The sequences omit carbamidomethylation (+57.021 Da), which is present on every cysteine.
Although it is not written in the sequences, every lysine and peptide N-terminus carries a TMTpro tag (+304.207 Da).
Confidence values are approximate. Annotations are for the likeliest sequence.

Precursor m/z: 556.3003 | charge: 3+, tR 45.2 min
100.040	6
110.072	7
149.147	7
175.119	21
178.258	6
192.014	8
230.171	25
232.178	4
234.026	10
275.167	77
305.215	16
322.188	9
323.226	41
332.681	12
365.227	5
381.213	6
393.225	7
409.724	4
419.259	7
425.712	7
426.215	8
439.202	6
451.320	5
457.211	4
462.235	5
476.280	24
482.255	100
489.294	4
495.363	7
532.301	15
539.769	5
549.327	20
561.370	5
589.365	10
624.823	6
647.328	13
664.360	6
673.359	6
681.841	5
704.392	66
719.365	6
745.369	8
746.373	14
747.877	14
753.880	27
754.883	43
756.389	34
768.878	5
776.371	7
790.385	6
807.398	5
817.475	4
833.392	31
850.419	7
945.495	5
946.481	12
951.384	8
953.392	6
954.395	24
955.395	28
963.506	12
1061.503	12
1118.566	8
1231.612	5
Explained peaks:
- 175.119: y1+
- 322.188: y2+
- 549.327: y4+
- 275.167: y4++
- 664.360: y5+
- 332.681: y5++
- 850.419: y7+
- 425.712: y7++
- 963.506: y8+
- 482.255: y8++
- 539.769: y9++
- 624.823: y11++
- 419.259: b1+
- 476.280: b2+
- 589.365: b3+
- 704.392: b4+
- 817.475: b5+
- 1118.566: b8+
- 673.359: b10++
- 532.301: y4-NH3+
- 647.328: y5-NH3+
- 776.371: y6-NH3+
- 833.392: y7-NH3+
- 945.495: y8-H2O+
- 946.481: y8-NH3+
- 1061.503: y9-NH3+
- 1231.612: y11-NH3+
- 561.370: a3+
- 305.215: whole tag
Assignment: NGLDLGEDARFR [very strong, 99%]
Mods: only the fixed ones
Molecular formula: C65[13C]7H116N20[15N]2O23
Monoisotopic mass: 1665.8759 Da
Error: +1.9 ppm
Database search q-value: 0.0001
Precursor neutral mass: 1665.879 Da
Residues the ladder does not order: G6-E7, A9-R10

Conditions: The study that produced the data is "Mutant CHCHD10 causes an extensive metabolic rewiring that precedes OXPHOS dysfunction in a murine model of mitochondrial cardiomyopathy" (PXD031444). The sample is from Mus musculus. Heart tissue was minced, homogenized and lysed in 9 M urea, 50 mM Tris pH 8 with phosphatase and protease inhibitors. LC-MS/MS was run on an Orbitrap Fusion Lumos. Digest: trypsin. For these measurements the instrument was Orbitrap Fusion Lumos and fragmentation was done by HCD.